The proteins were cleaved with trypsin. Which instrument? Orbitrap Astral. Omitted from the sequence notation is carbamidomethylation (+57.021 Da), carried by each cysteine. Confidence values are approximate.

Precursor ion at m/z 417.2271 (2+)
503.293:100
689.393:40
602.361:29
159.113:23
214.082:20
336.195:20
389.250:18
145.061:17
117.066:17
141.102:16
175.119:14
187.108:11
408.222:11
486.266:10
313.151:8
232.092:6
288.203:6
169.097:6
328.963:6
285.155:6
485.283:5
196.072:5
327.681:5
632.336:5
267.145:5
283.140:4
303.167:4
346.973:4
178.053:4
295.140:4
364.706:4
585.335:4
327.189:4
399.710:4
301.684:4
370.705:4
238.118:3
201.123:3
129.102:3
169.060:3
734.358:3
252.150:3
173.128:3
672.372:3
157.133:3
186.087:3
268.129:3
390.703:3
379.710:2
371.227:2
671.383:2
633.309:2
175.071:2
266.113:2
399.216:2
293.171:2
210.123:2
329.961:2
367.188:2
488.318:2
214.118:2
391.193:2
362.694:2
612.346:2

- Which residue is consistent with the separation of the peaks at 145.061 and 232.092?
  The match is serine (S): gap 87.031, residue mass 87.032.

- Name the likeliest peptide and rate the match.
  GSSVNTLR, 99%

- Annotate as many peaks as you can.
  175.119 y1 +R
288.203 y2 +L
389.250 y3 +T
503.293 y4 +N
252.150 y4(2+)
602.361 y5 +V
301.684 y5(2+)
689.393 y6 +S
145.061 b2 +GS
232.092 b3 +S
485.283 y4-18
486.266 y4-17
585.335 y5-17
293.171 y5-17(2+)
671.383 y6-18
672.372 y6-17
336.195 y6-18(2+)
379.710 y7-18(2+)
214.082 b3-18
313.151 b4-18
117.066 a2
408.222 prec-18(2+)
159.113 SV-28 internal
169.097 SV-18 internal
175.071 SS internal
187.108 SV internal
214.118 VN internal

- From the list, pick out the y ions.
  y1, y2, y3, y4, y5 and y6.

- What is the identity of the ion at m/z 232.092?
  You are looking at b3 at m/z 232.092, which corresponds to the first 3 residues (GSS), charge 1+.